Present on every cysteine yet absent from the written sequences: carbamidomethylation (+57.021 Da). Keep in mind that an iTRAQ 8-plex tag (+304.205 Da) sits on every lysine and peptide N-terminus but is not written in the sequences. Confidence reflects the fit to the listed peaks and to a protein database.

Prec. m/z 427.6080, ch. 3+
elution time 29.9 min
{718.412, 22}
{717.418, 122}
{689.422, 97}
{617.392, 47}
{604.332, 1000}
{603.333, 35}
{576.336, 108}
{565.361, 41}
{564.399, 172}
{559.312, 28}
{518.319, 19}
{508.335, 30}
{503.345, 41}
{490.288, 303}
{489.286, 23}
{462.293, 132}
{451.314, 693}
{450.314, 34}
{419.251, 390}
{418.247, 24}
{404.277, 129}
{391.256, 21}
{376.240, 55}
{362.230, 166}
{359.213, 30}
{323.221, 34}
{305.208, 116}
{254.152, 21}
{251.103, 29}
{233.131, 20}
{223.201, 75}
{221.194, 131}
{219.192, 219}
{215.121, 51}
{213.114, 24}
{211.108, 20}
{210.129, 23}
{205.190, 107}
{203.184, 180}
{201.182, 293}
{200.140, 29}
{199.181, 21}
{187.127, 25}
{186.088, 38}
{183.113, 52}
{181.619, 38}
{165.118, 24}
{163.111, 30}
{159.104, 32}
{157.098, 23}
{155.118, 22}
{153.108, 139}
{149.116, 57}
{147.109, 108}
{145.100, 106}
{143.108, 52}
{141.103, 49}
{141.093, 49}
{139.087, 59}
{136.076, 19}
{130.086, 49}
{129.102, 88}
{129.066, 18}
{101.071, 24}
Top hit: GGANLIK (98%)
Mods: only the fixed ones
Precursor error: -4.0 ppm
Intensity explained: 54%
Cleavages seen: 6 of 6
From protein: ubiquitinyl hydrolase 1 (USP9X, A0A452FL98)
Taxon: Capra hircus
Neutral mass: 1279.802 Da
Residues the ladder does not order: none
Fragment matches:
{718.412, 22} [?]
{717.418, 122} [b5]
{689.422, 97} [a5]
{617.392, 47} [?]
{604.332, 1000} [b4]
{603.333, 35} [?]
{576.336, 108} [a4]
{565.361, 41} [?]
{564.399, 172} [y2]
{559.312, 28} [?]
{518.319, 19} [?]
{508.335, 30} [?]
{503.345, 41} [?]
{490.288, 303} [b3]
{489.286, 23} [?]
{462.293, 132} [a3]
{451.314, 693} [y1]
{450.314, 34} [?]
{419.251, 390} [b2]
{418.247, 24} [?]
{404.277, 129} [?]
{391.256, 21} [a2]
{376.240, 55} [?]
{362.230, 166} [b1]
{359.213, 30} [?]
{323.221, 34} [?]
{305.208, 116} [whole tag]
{254.152, 21} [?]
{251.103, 29} [?]
{233.131, 20} [?]
{223.201, 75} [?]
{221.194, 131} [?]
{219.192, 219} [?]
{215.121, 51} [?]
{213.114, 24} [?]
{211.108, 20} [?]
{210.129, 23} [?]
{205.190, 107} [?]
{203.184, 180} [?]
{201.182, 293} [?]
{200.140, 29} [?]
{199.181, 21} [?]
{187.127, 25} [?]
{186.088, 38} [internal AN]
{183.113, 52} [?]
{181.619, 38} [?]
{165.118, 24} [?]
{163.111, 30} [?]
{159.104, 32} [?]
{157.098, 23} [?]
{155.118, 22} [?]
{153.108, 139} [?]
{149.116, 57} [?]
{147.109, 108} [?]
{145.100, 106} [?]
{143.108, 52} [?]
{141.103, 49} [?]
{141.093, 49} [?]
{139.087, 59} [?]
{136.076, 19} [?]
{130.086, 49} [?]
{129.102, 88} [?]
{129.066, 18} [internal GA]
{101.071, 24} [internal GA-28]

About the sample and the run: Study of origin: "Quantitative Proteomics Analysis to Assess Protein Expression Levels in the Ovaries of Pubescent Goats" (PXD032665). The analysed material came from Capra hircus. Conditions of this sample: strain: Anhui white goat; material: ovary; itraq mix: prepubertal and pubertal ovaries. Protein digestion was performed with trypsin. Mass spectrometer used: Q Exactive HF.